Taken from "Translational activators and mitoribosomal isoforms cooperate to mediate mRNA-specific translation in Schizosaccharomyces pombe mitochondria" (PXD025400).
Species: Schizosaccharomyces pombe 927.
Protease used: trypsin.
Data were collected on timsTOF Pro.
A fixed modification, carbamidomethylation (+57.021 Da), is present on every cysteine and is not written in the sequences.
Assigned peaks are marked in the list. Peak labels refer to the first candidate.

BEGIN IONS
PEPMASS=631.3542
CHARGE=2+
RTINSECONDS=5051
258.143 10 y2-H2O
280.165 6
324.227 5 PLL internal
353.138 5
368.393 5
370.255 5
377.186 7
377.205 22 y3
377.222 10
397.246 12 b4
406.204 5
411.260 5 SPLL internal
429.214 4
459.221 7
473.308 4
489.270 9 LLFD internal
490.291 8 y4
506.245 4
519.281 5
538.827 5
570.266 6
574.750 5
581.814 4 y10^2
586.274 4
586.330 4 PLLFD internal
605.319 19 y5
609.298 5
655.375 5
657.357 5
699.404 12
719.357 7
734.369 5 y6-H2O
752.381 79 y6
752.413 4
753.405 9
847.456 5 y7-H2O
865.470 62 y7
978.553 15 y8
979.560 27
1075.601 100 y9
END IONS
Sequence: VSPLLFDLTEK
Match probability: 99%
Runners-up: n/a
PTMs: none; Monoisotopic mass: 1260.6966 Da; Precursor mass error: -2.1 ppm; Explained intensity: 69%; Backbone bonds with an ion: 8 of 10; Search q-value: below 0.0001; Protein match: ERO1-like protein 2 (ero12, Q9Y7P1); Location: 62-72; Species: Schizosaccharomyces pombe; Order not fixed by the main ion series: T9-K11